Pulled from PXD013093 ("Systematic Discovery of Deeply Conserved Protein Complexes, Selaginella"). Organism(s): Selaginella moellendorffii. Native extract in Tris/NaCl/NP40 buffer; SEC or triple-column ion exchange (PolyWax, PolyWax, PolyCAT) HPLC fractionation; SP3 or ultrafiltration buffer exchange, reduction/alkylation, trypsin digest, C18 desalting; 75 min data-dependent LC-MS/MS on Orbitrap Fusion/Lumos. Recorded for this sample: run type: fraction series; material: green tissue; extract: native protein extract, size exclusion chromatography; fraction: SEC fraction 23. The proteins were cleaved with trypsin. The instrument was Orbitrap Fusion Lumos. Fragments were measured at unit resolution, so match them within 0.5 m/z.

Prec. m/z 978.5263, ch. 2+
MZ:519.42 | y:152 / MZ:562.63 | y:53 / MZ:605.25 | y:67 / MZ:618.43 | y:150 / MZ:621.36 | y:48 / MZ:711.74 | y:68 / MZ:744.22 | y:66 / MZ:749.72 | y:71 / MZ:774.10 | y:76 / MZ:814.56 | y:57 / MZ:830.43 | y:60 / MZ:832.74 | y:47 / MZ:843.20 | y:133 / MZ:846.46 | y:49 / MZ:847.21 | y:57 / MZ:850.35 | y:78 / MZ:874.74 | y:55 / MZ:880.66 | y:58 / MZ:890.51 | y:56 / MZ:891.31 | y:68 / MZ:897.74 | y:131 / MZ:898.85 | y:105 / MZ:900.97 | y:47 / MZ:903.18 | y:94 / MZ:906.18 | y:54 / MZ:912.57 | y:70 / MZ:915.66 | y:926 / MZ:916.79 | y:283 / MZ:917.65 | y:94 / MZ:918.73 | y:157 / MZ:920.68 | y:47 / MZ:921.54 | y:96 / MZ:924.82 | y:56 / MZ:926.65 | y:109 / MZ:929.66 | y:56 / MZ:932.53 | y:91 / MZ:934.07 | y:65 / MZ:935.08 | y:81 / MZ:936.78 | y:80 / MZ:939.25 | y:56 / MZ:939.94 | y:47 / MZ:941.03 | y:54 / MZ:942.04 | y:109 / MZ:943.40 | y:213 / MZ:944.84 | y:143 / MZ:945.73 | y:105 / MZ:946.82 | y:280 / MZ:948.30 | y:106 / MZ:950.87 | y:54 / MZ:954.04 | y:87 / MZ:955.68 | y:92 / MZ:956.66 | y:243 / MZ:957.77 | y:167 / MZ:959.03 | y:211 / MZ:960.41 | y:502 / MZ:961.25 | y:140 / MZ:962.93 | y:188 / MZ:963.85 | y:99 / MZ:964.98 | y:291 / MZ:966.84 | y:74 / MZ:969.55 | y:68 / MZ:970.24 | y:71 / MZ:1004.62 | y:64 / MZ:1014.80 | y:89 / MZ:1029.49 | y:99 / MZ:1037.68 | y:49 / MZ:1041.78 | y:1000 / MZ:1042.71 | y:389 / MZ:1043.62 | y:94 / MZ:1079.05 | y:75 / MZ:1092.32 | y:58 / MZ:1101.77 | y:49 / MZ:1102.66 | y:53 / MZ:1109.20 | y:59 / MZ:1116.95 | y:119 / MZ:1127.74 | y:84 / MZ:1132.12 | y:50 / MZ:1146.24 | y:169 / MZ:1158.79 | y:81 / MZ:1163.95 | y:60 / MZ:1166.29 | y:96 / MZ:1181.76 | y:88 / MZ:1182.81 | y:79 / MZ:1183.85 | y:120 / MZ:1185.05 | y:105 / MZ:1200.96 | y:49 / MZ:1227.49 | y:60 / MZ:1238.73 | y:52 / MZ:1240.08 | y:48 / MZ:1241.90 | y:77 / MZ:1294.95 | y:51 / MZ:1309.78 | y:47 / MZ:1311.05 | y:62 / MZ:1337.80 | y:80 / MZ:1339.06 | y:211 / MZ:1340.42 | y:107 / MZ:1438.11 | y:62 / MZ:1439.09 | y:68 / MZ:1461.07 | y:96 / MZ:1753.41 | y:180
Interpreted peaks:
- 1041.78: b10
- 915.66: y9
- 1042.71: b10 isotope
- 916.79: y9 isotope
- 519.42: y5
- 618.43: y6
- 926.65: b9
- 1158.79: y12
- 1101.77: y11
Candidate: RVTVITQGADPTVVAEDGK, probability 0.90
Modifications: none | Calculated mass: 1955.0324 Da | Precursor mass error: +2.9 ppm | Matched intensity: 26% | Cleavages seen: 6 of 18 | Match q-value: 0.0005 | Order taken from the database: R1-Q7, P11-V13, A15-K19